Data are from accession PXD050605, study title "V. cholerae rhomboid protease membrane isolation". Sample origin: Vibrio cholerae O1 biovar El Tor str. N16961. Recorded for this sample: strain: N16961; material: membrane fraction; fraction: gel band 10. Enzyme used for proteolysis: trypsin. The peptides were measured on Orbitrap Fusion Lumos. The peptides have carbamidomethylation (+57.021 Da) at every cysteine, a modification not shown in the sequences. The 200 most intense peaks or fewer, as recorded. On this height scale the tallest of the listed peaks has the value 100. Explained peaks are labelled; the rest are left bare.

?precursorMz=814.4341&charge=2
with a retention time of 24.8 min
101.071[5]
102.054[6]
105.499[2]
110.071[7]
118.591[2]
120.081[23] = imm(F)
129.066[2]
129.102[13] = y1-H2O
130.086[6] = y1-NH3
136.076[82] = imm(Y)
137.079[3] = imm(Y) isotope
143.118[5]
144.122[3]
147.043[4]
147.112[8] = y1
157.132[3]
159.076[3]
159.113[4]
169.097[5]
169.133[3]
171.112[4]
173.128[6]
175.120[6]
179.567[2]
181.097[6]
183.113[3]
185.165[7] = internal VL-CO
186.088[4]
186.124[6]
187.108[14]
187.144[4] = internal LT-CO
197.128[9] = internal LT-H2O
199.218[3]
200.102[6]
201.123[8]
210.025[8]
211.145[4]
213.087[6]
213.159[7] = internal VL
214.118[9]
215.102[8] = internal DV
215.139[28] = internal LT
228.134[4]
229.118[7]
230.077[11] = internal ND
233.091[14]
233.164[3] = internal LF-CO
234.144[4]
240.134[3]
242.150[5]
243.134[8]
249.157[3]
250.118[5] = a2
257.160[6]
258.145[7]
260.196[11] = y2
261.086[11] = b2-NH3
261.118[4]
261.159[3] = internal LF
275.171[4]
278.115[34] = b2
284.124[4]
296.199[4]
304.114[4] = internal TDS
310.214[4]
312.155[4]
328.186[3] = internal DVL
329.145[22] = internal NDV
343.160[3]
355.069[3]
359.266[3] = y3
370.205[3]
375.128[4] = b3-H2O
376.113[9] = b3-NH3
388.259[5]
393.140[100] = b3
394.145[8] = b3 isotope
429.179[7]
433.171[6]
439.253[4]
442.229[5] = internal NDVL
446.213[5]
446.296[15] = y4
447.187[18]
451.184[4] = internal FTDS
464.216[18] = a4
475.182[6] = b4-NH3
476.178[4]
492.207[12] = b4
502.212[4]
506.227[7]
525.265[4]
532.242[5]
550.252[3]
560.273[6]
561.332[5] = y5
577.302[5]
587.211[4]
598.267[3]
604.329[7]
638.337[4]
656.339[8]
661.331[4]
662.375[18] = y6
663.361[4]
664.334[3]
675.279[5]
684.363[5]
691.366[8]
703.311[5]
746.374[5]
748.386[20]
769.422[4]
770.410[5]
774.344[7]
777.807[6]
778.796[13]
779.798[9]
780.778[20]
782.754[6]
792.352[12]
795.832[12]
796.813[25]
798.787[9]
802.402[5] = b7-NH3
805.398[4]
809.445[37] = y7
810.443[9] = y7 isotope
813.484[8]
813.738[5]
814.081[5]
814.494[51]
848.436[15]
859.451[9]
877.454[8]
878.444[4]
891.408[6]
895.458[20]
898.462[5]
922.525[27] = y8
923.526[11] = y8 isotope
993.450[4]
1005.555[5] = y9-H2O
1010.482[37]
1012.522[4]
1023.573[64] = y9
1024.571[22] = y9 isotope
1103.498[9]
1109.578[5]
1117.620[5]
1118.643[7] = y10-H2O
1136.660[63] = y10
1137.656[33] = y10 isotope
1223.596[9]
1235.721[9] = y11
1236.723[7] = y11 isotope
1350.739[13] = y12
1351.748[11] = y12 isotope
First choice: YNDVLTLFTDSVLK - 99%
PTMs: none
Elemental formula: C75H118N16O24
Error: +1.9 ppm
Explained intensity: 53%
Bonds covered: 12 of 13
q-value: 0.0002
Protein: Transcriptional regulator, TetR family (VC_1741, Q9KRA1)
Protein's organism: Vibrio cholerae
Observed mass: 1626.854 Da
Stretches of unproven order: Y1-N2
Probably co-isolated: VSYGDAQAVETVNVDFGSTDLQK, charge 3, m/z 815.06; its peaks: 187.108 [b2] | 275.171 [y2] | 388.259 [y3] | 604.329 [y5] | 691.366 [y6] | 748.386 [y7] | 792.352 [b8] | 895.458 [y8] | 1010.482 [y9] | 1223.596 [y11]